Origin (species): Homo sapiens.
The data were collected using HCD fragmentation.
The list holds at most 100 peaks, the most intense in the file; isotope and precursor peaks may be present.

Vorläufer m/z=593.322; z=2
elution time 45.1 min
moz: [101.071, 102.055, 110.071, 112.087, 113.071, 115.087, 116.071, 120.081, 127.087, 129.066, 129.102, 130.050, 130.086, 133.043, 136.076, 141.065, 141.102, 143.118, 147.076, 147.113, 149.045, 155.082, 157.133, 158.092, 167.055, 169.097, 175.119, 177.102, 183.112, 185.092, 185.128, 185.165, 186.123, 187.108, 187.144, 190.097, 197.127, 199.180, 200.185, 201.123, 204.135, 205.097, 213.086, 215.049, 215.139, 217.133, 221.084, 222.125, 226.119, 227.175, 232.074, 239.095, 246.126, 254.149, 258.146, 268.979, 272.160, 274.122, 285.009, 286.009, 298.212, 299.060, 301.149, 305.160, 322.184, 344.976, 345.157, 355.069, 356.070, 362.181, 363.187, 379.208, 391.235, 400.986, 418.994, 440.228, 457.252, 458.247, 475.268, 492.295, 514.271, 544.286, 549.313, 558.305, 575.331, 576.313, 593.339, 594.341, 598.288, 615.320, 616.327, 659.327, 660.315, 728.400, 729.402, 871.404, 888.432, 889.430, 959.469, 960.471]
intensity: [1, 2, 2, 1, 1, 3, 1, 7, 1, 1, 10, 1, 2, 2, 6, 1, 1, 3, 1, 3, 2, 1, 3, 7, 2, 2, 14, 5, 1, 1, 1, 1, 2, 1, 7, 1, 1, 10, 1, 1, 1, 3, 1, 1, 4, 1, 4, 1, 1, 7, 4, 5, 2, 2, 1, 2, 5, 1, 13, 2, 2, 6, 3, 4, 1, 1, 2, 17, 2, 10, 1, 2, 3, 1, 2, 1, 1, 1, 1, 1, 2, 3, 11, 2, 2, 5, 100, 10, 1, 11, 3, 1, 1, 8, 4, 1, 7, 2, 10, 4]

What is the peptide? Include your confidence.
LLAC[+57.0215]IASRPGQ [99%]

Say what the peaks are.
imm(Q)	101.07
imm(R-17)	112.09
y1-18	129.07
y1-17	130.05
imm(C(cam))	133.04
y1	147.08
a2	199.18
a2 M+1	200.19
b2	227.18
int. IAS-18	254.15
int. IAS	272.16
b3	298.21
y3	301.15
int. LAC[+57.0215]	345.16
b4-18	440.23
y4	457.25
b4	458.25
y5	544.29
y6-17	598.29
y6	615.32
y6 M+1	616.33
y7	728.40
y7 M+1	729.40
y8-17	871.40
y8	888.43
y8 M+1	889.43
y9	959.47
y9 M+1	960.47

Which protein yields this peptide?
Small ribosomal subunit protein eS8 (RPS8, P62241), residues 171 to 181.

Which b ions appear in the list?
b2, b3 and b4.

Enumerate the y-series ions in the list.
y1, y3, y4, y5, y6, y7, y8 and y9.

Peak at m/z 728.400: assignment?
What appears at m/z 728.400 is y7, namely the last 7 residues (IASRPGQ), charge 1+.